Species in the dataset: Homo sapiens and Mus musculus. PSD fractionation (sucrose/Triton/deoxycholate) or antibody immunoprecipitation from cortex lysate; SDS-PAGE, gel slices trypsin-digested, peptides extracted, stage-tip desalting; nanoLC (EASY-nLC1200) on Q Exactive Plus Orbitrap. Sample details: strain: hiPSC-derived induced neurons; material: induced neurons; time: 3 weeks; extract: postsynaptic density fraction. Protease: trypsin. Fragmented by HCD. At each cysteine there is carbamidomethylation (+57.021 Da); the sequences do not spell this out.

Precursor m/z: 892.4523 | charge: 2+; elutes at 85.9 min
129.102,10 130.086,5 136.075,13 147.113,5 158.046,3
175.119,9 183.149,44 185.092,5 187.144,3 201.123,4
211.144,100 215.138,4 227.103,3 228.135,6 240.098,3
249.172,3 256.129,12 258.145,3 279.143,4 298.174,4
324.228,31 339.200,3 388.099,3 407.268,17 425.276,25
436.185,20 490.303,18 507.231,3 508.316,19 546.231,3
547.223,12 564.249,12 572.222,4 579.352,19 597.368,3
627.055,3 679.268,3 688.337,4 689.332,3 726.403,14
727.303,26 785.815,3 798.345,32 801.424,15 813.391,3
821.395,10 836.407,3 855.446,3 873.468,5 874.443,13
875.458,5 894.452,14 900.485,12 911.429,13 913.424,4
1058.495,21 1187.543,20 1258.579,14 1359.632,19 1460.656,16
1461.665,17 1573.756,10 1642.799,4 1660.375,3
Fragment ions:
147.113	y1 +K
436.185	y3 +CE
564.249	y4 +Q
727.303	y5 +Y
798.345	y6 +A
911.429	y7 +L
1058.495	y8 +F
1187.543	y9 +E
1258.579	y10 +A
1359.632	y11 +T
1460.656	y12 +T
1573.756	y13 +L
211.144	b2 +(+26.02)-LA
324.228	b3 +L
425.276	b4 +T
597.368	b6 +TA
726.403	b7 +E
873.468	b8 +F
129.102	y1-H2O
130.086	y1-NH3
258.145	y2-H2O
546.231	y4-H2O
547.223	y4-NH3
407.268	b4-H2O
508.316	b5-H2O
579.352	b6-H2O
183.149	a2
187.144	internal LT-CO
215.138	internal LT
136.075	immonium Y
1461.665	y12 iso1
Best match: (+26.02)-LALTTAEFLAYQCEK
Assignment confidence: fairly confident, 85%
Mods: an acetaldehyde adduct on the N-terminus
Precursor neutral mass: 1782.890 Da